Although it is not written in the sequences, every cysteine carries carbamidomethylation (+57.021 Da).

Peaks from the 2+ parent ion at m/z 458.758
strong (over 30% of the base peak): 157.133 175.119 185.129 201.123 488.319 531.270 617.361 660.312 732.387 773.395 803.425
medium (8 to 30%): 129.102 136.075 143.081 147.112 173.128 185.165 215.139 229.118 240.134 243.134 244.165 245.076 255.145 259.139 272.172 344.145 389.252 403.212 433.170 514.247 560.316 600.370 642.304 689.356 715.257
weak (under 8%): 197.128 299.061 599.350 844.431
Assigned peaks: y1 175.119; y3 389.252; y4 488.319; y5 617.361; y6 732.387; y7 803.425; b2 185.129; y2-NH3 259.139; y5-H2O 599.350; a2 157.133; int IT-H2O 197.128; int EV-CO 201.123; int IT 215.139; int EV 229.118; int DE 245.076; int DEV 344.145
Candidate peptides:
#1 LADEVITR | firm, 99%
Modifications: none
Explained intensity: 53%
Backbone bonds with an ion: 6 of 7
Protein's organism: Homo sapiens
Order not shown by the fragments: I6-T7

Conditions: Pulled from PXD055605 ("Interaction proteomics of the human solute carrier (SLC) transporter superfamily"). Organism of origin: Homo sapiens. Conditions of this sample: strain: HEK 293 Jump In T-REx; material: cells; genotype: overexpression of strep-HA-tagged SLC15A3; treatment: doxycycline induction; dose: 1 µg/mL doxycycline; time: 24 h induction; medium: high-glucose DMEM with 10% FBS; extract: StrepTactin affinity purification. The digestion used trypsin. Acquisition: HCD on Q Exactive.